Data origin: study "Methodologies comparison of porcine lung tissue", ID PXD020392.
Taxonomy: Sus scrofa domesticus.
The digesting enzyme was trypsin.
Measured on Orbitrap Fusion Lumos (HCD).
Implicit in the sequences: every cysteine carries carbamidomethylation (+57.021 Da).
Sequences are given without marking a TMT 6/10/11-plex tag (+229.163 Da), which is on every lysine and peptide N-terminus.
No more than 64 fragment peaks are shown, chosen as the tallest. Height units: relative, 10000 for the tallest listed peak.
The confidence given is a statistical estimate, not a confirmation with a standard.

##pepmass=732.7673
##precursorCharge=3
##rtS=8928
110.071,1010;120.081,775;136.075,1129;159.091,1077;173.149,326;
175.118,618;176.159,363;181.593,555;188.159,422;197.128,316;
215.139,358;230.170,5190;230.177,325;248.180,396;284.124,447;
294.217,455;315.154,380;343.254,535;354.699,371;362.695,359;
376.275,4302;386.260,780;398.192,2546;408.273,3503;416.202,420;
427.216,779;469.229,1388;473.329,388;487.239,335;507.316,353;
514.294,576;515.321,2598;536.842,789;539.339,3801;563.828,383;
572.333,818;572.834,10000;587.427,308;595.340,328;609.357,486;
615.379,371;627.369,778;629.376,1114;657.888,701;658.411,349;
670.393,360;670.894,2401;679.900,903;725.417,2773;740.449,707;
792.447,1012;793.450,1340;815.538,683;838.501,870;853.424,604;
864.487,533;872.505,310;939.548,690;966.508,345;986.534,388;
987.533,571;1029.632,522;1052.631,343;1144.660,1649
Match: KLDVDDITLWYK [99%]
Modified residues: only the fixed ones
Theoretical neutral mass: 2195.2810 Da
Precursor mass error: -0.4 ppm
Matched intensity: 65%
Peak annotations:
- 572.834: b6 2+
- 230.170: tag ion
- 376.275: y1
- 539.339: y2
- 408.273: b3 2+
- 725.417: y3
- 515.321: b5 2+
- 670.894: b8-H2O 2+
- 1144.660: b6
- 136.075: imm(Y)
- 629.376: b7 2+
- 159.091: imm(W)
- 679.900: b8 2+
- 838.501: y4
- 939.548: y5
- 815.538: b3
- 1029.632: b5
- 294.217: b1 2+
- 563.828: b6-H2O 2+
- 354.699: y3-NH3 2+
- 215.139: internal IT
- 1052.631: y6
- 197.128: internal IT-H2O
- 587.427: b1